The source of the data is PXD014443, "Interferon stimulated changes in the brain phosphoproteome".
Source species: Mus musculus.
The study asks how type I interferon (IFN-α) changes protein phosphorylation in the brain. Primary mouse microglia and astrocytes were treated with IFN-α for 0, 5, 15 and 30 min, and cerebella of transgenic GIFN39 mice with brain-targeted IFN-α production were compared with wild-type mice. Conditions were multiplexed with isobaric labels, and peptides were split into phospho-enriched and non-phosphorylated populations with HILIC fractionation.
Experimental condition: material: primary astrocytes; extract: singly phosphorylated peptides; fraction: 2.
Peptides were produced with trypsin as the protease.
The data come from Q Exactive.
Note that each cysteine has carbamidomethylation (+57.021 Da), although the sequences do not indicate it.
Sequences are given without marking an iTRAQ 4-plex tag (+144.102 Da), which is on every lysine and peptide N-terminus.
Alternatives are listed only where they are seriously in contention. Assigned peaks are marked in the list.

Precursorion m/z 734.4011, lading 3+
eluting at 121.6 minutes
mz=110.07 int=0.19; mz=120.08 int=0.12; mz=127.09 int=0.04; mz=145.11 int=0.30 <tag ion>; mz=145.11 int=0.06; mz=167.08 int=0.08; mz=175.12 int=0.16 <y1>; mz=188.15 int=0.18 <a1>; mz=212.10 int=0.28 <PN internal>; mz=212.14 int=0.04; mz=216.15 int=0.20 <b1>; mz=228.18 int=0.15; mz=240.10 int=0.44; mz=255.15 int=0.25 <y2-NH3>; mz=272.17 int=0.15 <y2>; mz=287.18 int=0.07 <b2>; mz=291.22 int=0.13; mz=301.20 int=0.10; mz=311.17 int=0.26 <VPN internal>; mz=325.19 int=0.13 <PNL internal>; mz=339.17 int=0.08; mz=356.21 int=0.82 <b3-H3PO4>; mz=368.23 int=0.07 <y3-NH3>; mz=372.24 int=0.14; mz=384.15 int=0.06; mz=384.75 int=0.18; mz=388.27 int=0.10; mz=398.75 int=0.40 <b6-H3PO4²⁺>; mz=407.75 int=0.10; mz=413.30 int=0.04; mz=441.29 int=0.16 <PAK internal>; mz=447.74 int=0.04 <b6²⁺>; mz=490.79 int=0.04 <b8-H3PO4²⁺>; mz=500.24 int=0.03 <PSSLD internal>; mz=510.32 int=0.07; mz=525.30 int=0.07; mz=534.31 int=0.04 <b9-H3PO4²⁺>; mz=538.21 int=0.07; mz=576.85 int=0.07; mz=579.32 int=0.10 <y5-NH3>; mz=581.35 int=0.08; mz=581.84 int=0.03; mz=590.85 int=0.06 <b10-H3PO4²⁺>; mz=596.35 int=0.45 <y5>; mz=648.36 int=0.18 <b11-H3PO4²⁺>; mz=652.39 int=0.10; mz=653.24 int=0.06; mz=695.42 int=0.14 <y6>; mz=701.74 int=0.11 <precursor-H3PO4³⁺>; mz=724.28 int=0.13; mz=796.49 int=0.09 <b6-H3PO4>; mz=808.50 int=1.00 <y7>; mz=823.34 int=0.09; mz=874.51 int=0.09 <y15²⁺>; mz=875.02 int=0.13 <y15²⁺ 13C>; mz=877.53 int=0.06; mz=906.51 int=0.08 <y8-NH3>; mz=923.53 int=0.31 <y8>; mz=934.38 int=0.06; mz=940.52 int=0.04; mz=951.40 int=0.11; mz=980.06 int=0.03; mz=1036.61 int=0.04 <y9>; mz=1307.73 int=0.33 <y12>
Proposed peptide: AAS(+79.97)PAKPSSLDLVPNLPR (99%)
Mods: phosphorylation on S3; Calculated monoisotopic mass: 2200.1861 Da; Mass error: -2.1 ppm; Intensity explained: 68%; Cleavages seen: 11 of 17; From protein: Synaptopodin (Synpo, Q8CC35); Organism: Mus musculus; Precursor neutral mass: 2200.181 Da; Order not fixed by the main ion series: P4-K6, P7-S9, P14-L16